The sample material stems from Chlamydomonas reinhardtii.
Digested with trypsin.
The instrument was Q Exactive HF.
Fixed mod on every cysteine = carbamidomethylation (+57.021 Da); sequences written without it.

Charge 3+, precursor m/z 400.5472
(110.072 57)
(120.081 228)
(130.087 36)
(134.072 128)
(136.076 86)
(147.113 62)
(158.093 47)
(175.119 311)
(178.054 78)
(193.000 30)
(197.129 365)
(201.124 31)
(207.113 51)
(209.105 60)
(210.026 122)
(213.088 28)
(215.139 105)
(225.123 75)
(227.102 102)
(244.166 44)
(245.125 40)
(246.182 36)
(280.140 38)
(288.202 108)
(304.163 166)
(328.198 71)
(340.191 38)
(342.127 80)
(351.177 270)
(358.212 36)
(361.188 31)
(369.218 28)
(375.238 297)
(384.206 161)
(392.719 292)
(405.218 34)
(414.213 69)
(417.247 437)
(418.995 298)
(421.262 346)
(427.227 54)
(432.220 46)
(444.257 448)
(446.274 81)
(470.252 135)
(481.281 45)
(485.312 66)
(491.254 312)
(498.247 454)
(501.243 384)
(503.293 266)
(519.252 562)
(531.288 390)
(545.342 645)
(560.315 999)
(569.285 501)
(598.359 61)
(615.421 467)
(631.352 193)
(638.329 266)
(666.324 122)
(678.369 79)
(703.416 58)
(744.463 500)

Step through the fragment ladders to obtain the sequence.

Precursor: m/z 400.5472; charge: 3+; neutral mass: 1198.620 Da.

y ladder, read from the C-terminal end, beginning with water plus a proton (19.018):
y1 175.119: +156.101 = R
y2 288.202: +113.083 = L/I
y3 375.238: +87.036 = S
y4 446.274: +71.036 = A
y5 503.293: +57.019 = G
y6 560.315: +57.022 = G
y7 631.352: +71.037 = A
Whole peptide (MH+) minus the last y ion: 568.28 = unidentified residues

The b-ion series, read from the N-terminus, with a start of 1.007 (one proton):
b2 209.105: +208.098 = a gap consistent with A + H
b3 280.140: +71.035 = A
b4 351.177: +71.037 = A
b5 498.247: +147.070 = F
b6 569.285: +71.038 = A

The steps fix {208.098}AAFAAGGASLR, where a mass stands for residues that they leave open. L = Leu or Ile.

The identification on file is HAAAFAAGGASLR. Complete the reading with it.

The gap of 208.098 is HA, calculated 208.096.
The peptide's calculated mass is 1198.621 Da.

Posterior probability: 99%
Annotated peaks: 560.32 = y6, 569.29 = b6, 498.25 = b5, 175.12 = y1, 375.24 = y3, 351.18 = b4, 503.29 = y5, 120.08 = immonium F, 631.35 = y7, 470.25 = a5, 288.20 = y2, 446.27 = y4, 209.11 = b2, 110.07 = immonium H, 158.09 = y1-17, 280.14 = b3, 358.21 = y3-17, 361.19 = int(AAAF)